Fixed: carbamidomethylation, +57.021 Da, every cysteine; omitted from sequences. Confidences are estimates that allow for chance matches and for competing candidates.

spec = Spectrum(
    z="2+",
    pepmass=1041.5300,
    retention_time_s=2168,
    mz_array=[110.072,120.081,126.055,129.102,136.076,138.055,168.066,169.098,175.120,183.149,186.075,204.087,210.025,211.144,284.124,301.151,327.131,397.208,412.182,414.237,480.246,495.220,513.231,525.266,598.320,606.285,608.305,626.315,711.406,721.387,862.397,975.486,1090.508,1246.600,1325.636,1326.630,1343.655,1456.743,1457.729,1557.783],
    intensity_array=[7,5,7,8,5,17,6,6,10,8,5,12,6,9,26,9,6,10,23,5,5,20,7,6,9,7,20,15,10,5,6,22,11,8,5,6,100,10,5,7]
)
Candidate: LPADQTLPGVDIQQSASGER, secure
PTMs: none | Formula: C87H144N26O33 | Monoisotopic mass: 2081.0389 Da | Precursor error: +3.1 ppm | Matched intensity: 71% | Cleavages seen: 11 of 19 | Protein match: Deleted in lung and esophageal cancer protein 1 (DLEC1, Q9Y238)
Fragment matches:
  169.098 int(PA)
  175.120 y(1)
  183.149 a(2)
  211.144 b(2)
  284.124 int(PAD)
  397.208 b(4)
  412.182 int(PADQ)
  513.231 int(PADQT)
  525.266 b(5)
  598.320 a(6)
  606.285 y(6)
  608.305 b(6)-H2O
  626.315 b(6)
  721.387 b(7)-H2O
  862.397 y(8)
  975.486 y(9)
  1090.508 y(10)
  1246.600 y(12)
  1325.636 y(13)-H2O
  1326.630 y(13)-NH3
  1343.655 y(13)
  1456.743 y(14)
  1557.783 y(15)

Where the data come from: The origin of the sample is Homo sapiens. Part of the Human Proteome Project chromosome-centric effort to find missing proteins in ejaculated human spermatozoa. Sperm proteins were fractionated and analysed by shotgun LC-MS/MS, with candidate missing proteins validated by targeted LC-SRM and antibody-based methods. Sample details: material: ejaculated spermatozoa. The protein sample was treated with trypsin for digestion. Fragmentation was done with HCD.